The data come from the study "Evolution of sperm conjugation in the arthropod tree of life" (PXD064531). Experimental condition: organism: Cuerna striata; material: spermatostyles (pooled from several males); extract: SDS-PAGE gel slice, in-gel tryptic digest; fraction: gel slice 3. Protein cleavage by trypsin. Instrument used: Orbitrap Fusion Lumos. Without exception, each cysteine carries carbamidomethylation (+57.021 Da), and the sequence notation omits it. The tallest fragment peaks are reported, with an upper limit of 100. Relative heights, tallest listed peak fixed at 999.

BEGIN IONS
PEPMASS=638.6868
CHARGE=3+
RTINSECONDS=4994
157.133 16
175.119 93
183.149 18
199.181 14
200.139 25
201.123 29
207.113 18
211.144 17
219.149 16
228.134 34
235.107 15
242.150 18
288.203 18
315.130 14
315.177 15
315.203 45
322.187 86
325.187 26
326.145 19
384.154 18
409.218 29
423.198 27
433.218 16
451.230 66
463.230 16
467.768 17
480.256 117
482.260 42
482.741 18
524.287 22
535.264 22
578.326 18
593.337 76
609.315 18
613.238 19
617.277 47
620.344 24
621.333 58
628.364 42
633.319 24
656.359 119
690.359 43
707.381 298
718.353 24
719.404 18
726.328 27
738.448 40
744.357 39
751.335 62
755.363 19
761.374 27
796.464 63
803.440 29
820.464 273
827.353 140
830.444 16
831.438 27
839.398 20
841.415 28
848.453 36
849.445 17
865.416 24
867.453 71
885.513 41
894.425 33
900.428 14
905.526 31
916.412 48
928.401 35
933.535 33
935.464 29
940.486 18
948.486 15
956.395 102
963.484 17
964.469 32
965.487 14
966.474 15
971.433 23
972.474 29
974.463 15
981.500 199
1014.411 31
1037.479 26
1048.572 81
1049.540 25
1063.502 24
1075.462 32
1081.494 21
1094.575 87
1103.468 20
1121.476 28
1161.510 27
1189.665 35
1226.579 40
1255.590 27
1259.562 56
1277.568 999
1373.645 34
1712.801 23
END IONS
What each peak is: {"y1 +R": 175.119, "y2 +F": 322.187, "y3 +S": 409.218, "y4 +A": 480.256, "y5 +I": 593.337, "y6 +N": 707.381, "y7 +L": 820.464, "b6": 656.359, "b8 +PN": 867.453, "b9 +N": 981.500, "b10 +L": 1094.575, "y4-NH3": 463.230, "y6-NH3": 690.359, "y7-NH3": 803.440, "y11-NH3(2+)": 621.333, "b8-H2O": 849.445, "b9-H2O": 963.484, "b9-NH3": 964.469, "b9-NH3(2+)": 482.741, "b11-H2O": 1189.665, "a6": 628.364, "int(PNN)": 326.145}
Candidates:
  KPLSTEPNNLLNIASFR (99%)
PTMs: none; Molecular formula: C85H140N24O26; Mass error: +0.8 ppm; Cleavages seen: 10 of 16; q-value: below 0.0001; Residues whose order the peaks leave open: K1-E6, P7-N8